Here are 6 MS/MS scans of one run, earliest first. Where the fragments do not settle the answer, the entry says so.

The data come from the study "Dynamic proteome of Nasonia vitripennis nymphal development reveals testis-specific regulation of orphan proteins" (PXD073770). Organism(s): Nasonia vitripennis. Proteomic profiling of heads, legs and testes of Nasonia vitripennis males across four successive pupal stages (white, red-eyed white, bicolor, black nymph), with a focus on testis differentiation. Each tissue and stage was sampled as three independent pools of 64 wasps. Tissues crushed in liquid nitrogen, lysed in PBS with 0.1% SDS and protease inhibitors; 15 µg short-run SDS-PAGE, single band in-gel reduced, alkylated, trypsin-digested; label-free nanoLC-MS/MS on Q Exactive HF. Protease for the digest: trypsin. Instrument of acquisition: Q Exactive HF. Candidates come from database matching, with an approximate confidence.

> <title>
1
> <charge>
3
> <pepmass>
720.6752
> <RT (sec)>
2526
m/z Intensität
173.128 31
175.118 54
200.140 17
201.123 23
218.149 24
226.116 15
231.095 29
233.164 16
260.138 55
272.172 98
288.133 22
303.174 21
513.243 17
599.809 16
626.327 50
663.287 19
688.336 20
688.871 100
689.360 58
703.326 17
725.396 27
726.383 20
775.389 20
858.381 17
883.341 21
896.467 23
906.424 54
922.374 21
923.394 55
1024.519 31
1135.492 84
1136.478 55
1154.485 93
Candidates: {"FIDHIVGNQPDNEM(ox)ESVAK with an M+1 precursor": "90%"}
Protein match: 4-hydroxyphenylpyruvate dioxygenase (A0A7M7LR21)
Organism: Nasonia vitripennis
Observed mass: 2159.004 Da (M+1 peak)
Peak assignments: y2-H2O 200.140, y2-NH3 201.123, y2 218.149, a2 233.164, b4 513.243, b5 626.327, b6 725.396, b8 896.467, b9 1024.519, y10 1135.492

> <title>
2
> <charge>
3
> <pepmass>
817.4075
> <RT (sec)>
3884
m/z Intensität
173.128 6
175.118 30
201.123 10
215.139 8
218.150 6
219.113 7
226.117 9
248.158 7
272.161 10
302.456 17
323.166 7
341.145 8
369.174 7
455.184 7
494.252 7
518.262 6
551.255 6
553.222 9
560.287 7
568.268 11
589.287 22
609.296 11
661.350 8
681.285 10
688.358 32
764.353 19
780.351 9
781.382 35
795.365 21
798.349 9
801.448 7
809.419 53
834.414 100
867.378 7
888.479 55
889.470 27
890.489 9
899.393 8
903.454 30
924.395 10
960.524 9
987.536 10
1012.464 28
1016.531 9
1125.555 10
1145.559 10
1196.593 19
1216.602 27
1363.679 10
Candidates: {"VNPQDNIPPQDDQVSIVAVEDR with an M+2 precursor": "90%"}
Protein match: Uncharacterized protein (A0A7M7GCM7)
Organism: Nasonia vitripennis
Observed mass: 2449.201 Da (M+2 peak)
Peak assignments: y1 175.118, int. PQD 341.145, int. NPQD 455.184, y4 518.262, int. PPQDD 553.222, int. PQDNI 568.268, y5 589.287, int. PPQDDQ 681.285, y6 688.358, b7-NH3 764.353, b7 781.382, y7 801.448, y15^2 834.414, y8 888.479, y9 987.536

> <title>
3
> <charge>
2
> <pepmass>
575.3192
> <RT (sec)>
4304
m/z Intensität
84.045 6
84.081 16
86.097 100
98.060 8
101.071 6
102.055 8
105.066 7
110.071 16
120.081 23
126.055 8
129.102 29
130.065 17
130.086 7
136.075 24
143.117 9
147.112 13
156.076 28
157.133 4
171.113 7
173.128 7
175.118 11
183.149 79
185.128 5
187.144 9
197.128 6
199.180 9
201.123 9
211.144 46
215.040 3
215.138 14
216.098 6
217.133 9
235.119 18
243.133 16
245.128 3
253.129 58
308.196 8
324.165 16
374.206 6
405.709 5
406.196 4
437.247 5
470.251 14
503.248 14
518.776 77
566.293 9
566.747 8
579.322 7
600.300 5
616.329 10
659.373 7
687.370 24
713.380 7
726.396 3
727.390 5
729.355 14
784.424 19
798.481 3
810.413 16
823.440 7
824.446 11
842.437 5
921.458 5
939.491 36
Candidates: {"LPPLYEIAPH": "99%"}
Precursor mass error: +0.7 ppm
Protein match: Uncharacterized protein (100118565, A0A7M6UW47)
Organism: Nasonia vitripennis
Observed mass: 1148.624 Da
Cleavage: one end was not made by the enzyme
Peak assignments: imm(E-H2O) 84.045, imm(L/I) 86.097, imm(E) 102.055, imm(H) 110.071, imm(Y) 136.075, y1 156.076, int. IA-CO 157.133, a2 183.149, int. IA 185.128, b2 211.144, int. EI-CO 215.138, y2-H2O 235.119, int. EI 243.133, y2 253.129, b3 308.196, y3 324.165, int. PLY 374.206, int. LYE 406.196, y4 437.247, y8^2 470.251, int. PLYE 503.248, y9^2 518.776, y5 566.293, int. PPLYE 600.300, int. PLYEI 616.329, int. PLYEIA 687.370, b6 713.380, y6 729.355, y7 842.437, y8 939.491

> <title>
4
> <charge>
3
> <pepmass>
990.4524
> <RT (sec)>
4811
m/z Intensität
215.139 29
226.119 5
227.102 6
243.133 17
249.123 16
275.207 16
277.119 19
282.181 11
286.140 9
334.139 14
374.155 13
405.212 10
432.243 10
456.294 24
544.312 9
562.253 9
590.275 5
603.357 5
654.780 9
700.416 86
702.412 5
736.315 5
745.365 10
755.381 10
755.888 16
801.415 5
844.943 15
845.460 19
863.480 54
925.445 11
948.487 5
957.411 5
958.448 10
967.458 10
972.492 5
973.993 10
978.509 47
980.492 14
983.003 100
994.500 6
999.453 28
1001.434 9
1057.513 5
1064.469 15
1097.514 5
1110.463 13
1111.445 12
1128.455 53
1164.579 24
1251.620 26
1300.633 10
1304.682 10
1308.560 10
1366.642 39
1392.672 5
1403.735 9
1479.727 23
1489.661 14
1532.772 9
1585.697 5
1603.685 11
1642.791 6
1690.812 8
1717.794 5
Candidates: {"EIVC(cam)HGM(ox)NGNPTYIDSWDYPFPAIR with an M+1 precursor": "98%"}
Protein match: Cytochrome c oxidase subunit 4 (100121926, A0A7M7TDT8)
Organism: Nasonia vitripennis
Observed mass: 2968.335 Da (M+1 peak)
Peak assignments: a2 215.139, b2 243.133, int. PAI 282.181, y7^2 432.243, y4 456.294, y5 603.357, b12-H2O^2 654.780, y6 700.416, b13-H2O^2 736.315, y7 863.480, y8 978.509, b10-H2O 1110.463, b10-NH3 1111.445, b10 1128.455, y9 1164.579, y10 1251.620, b12-H2O 1308.560, y11 1366.642, y12 1479.727, b14-NH3 1585.697, y13 1642.791

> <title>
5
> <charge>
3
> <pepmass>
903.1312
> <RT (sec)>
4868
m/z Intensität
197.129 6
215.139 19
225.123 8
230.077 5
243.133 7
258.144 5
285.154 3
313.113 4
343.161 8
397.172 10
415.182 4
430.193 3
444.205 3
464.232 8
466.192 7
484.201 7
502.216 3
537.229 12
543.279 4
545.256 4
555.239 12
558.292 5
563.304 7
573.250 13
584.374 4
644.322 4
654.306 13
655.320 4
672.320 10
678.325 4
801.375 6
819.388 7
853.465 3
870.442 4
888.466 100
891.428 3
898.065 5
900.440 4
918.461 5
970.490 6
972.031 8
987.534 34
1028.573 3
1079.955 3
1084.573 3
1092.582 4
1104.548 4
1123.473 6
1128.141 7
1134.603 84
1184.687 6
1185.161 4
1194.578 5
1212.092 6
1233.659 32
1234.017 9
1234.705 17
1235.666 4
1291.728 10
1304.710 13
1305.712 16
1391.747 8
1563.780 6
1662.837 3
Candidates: {"ALVSETTENVEDLPEELKSNLTFK with an M+1 precursor": "60%"}
Observed mass: 2706.372 Da (M+1 peak)
Peak assignments: y21^2 1212.092, y11 1305.712, y14 1662.837

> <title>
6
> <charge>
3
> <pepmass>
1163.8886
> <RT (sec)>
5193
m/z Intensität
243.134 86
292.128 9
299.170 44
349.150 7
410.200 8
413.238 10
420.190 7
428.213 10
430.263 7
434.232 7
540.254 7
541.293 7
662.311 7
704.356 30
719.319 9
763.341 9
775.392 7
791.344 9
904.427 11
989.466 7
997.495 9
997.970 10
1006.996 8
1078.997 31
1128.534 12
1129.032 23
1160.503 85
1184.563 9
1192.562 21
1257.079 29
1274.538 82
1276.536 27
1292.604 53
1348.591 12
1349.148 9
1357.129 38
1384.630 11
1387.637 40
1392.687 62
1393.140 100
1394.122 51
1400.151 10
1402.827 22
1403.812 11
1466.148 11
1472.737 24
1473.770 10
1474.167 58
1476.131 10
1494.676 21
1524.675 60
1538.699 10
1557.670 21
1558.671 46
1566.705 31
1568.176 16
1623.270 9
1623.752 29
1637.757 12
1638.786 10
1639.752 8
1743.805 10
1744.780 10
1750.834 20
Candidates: {"LELGQYAEAEQVYQDLLHINPENTSYYMR with an M+2 precursor": "99%"}
Protein match: N-alpha-acetyltransferase 15, NatA auxiliary subunit (A0A7M7Q6R8)
Organism: Nasonia vitripennis
Observed mass: 3488.644 Da (M+2 peak)
Peak assignments: b2 243.134, int. QY 292.128, int. LGQ 299.170, int. GQY 349.150, b4 413.238, int. ELGQ 428.213, b5 541.293, b6 704.356, y5 719.319, b7 775.392, b8 904.427, y17^2 1078.997, y18^2 1128.534, y18^2+i 1129.032, y9 1160.503, y19^2 1192.562, y20^2 1257.079, y10 1274.538, y21^2 1292.604, y22-NH3^2 1348.591, y22^2 1357.129, y11 1387.637, y24^2 1474.167, b13 1494.676, y12 1524.675, y26^2 1566.705, y27^2 1623.270, y13 1637.757, y14 1750.834